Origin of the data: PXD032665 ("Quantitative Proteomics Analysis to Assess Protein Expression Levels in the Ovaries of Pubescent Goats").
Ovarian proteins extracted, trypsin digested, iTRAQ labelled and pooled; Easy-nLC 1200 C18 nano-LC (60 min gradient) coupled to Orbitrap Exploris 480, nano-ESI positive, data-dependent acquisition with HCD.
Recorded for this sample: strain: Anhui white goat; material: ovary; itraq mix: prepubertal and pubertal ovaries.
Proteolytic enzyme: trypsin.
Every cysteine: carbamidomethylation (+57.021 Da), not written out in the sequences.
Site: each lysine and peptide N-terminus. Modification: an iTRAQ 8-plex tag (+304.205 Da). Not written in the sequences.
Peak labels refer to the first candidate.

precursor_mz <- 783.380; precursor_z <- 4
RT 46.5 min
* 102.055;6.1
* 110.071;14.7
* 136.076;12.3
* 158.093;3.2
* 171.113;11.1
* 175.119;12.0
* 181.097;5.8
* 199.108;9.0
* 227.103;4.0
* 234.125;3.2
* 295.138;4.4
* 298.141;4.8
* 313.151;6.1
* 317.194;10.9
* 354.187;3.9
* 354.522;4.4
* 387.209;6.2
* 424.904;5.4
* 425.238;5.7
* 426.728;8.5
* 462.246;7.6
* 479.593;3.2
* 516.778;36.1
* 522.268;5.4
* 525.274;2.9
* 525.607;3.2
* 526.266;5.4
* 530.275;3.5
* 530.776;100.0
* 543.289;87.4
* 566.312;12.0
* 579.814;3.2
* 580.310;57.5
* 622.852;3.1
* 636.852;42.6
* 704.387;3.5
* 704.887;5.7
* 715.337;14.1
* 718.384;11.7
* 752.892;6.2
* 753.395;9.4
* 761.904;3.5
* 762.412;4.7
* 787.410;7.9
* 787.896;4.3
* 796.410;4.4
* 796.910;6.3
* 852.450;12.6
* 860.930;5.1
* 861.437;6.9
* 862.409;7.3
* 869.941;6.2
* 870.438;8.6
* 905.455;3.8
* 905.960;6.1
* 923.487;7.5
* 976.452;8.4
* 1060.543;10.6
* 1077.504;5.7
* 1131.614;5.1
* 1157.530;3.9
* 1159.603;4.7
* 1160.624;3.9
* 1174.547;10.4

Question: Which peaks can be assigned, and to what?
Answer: {"imm. E": 102.055, "imm. H": 110.071, "imm. Y": 136.076, "y1-NH3": 158.093, "PT-CO internal": 171.113, "y1": 175.119, "PT-H2O internal": 181.097, "PT internal": 199.108, "PE internal": 227.103, "PTN-H2O internal": 295.138, "PEA internal": 298.141, "PTN internal": 313.151, "y3": 317.194, "b6^3+": 354.187, "b6^3+ isotope": 354.522, "b7^3+": 387.209, "b8^3+": 424.904, "b8^3+ isotope": 425.238, "b4^2+": 426.728, "b5^2+": 462.246, "b6-NH3^2+": 522.268, "y5-H2O": 525.274, "y5-NH3": 526.266, "b6^2+": 530.776, "y5": 543.289, "b7^2+": 580.310, "b8^2+": 636.852, "y7": 715.337, "b9^2+": 718.384, "b10-H2O^2+": 752.892, "b10-NH3^2+": 753.395, "b10^2+": 761.904, "b10^2+ isotope": 762.412, "b11-H2O^2+": 796.410, "b11-NH3^2+": 796.910, "b4": 852.450, "b12-H2O^2+": 860.930, "b12-H2O^2+ isotope": 861.437, "y8": 862.409, "b12^2+": 869.941, "b12^2+ isotope": 870.438, "b13^2+": 905.455, "b13^2+ isotope": 905.960, "b5": 923.487, "y9": 976.452, "b6": 1060.543, "y10": 1077.504, "a7": 1131.614, "y11-NH3": 1157.530, "b7": 1159.603, "y11": 1174.547}

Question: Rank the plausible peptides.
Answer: FREDAHVLYSSEAFPTNFGDPEAAR
Confidence in the match: 0.99